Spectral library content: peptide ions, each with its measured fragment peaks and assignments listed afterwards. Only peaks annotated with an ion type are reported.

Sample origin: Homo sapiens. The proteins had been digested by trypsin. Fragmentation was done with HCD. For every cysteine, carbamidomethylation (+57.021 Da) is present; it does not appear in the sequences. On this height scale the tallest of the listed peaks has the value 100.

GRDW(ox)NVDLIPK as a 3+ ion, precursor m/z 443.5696
	129.102: 33 y1-H2O
	130.086: 15 y1-NH3
	147.113: 32 y1
	159.092: 8 imm(W)
	197.103: 6 b2-NH3
	226.155: 15 y2-H2O
	244.166: 100 y2
	329.156: 11 b3
	357.250: 10 y3
	470.336: 8 y4
	531.230: 7 b4
	585.362: 14 y5
	645.273: 17 b5
Match confidence: 0.90